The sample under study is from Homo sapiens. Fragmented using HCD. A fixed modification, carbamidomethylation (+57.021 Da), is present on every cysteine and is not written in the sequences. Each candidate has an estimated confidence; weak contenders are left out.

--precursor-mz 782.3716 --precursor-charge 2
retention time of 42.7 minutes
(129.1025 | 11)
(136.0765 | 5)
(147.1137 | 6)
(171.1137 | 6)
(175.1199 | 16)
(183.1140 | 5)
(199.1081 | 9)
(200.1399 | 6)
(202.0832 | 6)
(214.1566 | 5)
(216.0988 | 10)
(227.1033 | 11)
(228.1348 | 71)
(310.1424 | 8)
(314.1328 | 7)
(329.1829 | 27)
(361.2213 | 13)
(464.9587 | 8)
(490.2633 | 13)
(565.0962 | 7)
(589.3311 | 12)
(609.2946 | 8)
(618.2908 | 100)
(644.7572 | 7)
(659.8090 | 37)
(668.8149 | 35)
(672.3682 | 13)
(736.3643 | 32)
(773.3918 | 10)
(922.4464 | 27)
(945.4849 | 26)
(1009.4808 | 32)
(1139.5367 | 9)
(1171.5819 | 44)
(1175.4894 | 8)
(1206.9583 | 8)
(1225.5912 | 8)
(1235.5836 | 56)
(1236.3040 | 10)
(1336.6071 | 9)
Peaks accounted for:
171.11  int TP-CO
175.12  y1
199.11  int TP
200.14  a2
216.10  int NT
227.10  int PE
228.13  b2
314.13  int PES
329.18  b3
361.22  y3
490.26  y4
589.33  y5
618.29  y10 2+
659.81  y11-H2O 2+
668.81  y11 2+
672.37  y6-CH4SO
736.36  y6
922.45  y7
945.48  y8-CH4SO
1009.48  y8
1139.54  b10-CH4SO
1171.58  y10-CH4SO
1235.58  y10
Sequences that fit:
  LNTPESWM[Oxidation]VESVR - 0.90
Modifications: oxidation on M8
Monoisotopic mass: 1562.7399 Da
Bonds covered: 9 of 12
Protein: UDP-glucose:glycoprotein glucosyltransferase 1 (UGGT1, Q9NYU2)
Location: 1074-1086
Order taken from the database: L1-N2, P4-E5, S11-V12